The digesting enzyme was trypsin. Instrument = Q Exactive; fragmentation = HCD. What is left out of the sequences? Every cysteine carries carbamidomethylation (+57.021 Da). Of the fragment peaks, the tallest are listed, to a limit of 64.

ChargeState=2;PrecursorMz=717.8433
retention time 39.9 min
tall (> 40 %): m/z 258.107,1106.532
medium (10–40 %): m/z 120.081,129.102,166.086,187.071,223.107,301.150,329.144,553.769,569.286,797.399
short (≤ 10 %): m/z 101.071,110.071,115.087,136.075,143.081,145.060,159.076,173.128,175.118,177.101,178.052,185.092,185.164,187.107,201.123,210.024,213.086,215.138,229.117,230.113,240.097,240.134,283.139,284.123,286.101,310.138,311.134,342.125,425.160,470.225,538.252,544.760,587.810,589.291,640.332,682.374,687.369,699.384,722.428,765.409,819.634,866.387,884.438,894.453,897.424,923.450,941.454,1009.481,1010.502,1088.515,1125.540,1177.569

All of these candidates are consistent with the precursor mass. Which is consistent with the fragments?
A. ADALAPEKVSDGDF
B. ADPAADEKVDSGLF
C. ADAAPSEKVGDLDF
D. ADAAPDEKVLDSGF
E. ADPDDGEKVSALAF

(D)
b and y ion matches: 5 for A, 8 for B, 9 for C, 18 for D and 3 for E.

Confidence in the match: firm
Marked peaks:
115.087 int. AA-CO
120.081 immonium F
143.081 int. AA
145.060 int. SG
159.076 a2
166.086 y1
185.092 int. PD-CO
187.071 b2
201.123 int. LD-CO
213.086 int. PD
223.107 y2
229.117 int. LD
230.113 a3
240.097 b3-H2O
240.134 int. AAP
258.107 b3
284.123 int. APD
301.150 a4
310.138 y3
311.134 b4-H2O
329.144 b4
425.160 y4
470.225 int. PDEK
538.252 y5
544.760 y10-H2O++
553.769 y10++
589.291 y11++
682.374 int. PDEKVL
765.409 y7
894.453 y8
897.424 b9
1009.481 y9
1010.502 b10
1088.515 y10-H2O
1106.532 y10
1125.540 b11
1177.569 y11